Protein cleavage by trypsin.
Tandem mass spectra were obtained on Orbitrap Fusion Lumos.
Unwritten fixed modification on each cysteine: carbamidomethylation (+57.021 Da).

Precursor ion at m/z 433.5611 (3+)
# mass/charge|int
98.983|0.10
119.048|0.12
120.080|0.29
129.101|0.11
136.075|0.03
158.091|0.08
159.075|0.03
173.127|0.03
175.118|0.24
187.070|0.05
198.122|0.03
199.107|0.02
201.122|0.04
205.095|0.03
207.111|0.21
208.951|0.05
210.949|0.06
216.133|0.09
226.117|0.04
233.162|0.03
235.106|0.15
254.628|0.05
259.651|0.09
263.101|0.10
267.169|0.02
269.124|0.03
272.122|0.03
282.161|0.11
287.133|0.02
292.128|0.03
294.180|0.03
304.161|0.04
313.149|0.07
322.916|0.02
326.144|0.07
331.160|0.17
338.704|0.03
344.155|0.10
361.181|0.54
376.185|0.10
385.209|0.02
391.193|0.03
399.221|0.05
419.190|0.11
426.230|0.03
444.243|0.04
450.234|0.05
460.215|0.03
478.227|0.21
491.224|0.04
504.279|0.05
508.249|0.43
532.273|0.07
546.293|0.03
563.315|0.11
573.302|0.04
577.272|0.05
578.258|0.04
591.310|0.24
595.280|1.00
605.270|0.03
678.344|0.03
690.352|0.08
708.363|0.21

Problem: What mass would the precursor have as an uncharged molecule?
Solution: From (m/z − 1.00728) × 3 we get 1297.661 Da.

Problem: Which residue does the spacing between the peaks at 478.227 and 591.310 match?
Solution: The gap equals 113.083 and corresponds to leucine or isoleucine (L/I), which has a residue mass of 113.084.

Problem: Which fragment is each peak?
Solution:
y5	595.280
y3	361.181
y4	508.249
immonium F	120.080
y1	175.118
b5	591.310
SF-CO internal	207.111
y6	708.363
b4	478.227
b3	331.160
SF internal	235.106
a5	563.315
y3-NH3	344.155
DFI internal	376.185
DF internal	263.101
b2	216.133
y6-H2O	690.352
y1-NH3	158.091
b3-H2O	313.149
GE internal	187.070
y5-H2O	577.272
y4(2+)	254.628
KDFI internal	504.279
a4	450.234
y4-NH3	491.224
y5-NH3	578.258
y2	304.161
LS internal	201.122
b5-H2O	573.302
FG internal	205.095
GE-CO internal	159.075
KDF internal	391.193
SFG internal	292.128
LS-CO internal	173.127
b2-H2O	198.122
b4-H2O	460.215
y2-NH3	287.133
b2-NH3	199.107

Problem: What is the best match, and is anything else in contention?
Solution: SKDFILSFGER - confident, 99%